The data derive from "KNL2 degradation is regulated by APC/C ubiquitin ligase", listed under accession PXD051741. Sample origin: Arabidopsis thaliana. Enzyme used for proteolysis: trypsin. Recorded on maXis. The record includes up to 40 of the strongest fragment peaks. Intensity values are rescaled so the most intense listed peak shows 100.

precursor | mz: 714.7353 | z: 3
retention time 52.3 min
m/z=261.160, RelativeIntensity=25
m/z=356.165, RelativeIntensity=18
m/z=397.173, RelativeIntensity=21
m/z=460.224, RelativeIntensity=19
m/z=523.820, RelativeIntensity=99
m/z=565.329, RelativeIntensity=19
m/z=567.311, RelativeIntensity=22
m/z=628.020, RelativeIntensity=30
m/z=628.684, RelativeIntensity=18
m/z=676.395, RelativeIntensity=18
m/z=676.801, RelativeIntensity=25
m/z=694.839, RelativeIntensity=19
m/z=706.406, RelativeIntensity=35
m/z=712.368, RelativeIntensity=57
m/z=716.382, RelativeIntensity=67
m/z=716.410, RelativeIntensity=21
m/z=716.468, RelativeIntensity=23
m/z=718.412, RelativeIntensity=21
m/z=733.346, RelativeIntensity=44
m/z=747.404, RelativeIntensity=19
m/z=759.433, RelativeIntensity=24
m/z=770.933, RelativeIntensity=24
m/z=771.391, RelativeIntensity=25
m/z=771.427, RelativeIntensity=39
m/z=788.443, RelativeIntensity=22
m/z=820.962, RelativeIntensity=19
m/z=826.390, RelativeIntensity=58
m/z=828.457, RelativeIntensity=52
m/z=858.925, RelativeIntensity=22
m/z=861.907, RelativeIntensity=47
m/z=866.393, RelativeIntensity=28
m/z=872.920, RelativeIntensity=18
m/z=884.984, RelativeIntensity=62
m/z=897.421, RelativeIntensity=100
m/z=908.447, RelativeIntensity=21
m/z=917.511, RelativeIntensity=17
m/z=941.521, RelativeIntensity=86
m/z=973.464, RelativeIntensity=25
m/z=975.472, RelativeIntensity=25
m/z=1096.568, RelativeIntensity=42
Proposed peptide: LFLEVEHLDLRPIPPPEK (very likely, 90%)
Mods: none; Chemical formula: C101H160N24O27; Monoisotopic mass: 2141.1885 Da; Mass error: -2.1 ppm; Share of listed intensity explained: 38%; Bond coverage: 6 of 17; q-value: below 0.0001; Observed mass: 2141.184 Da; Stretches of unproven order: L1-F2, E4-V5, H7-D9, L10-I13, P14-K18
Ion assignments:
523.820  y9++
941.521  y16++
884.984  y15++
828.457  b14-NH3++
1096.568  b9
706.406  y12++
628.020  y16+++
261.160  b2
770.933  y13++
759.433  y7-H2O
567.311  y5
788.443  b13++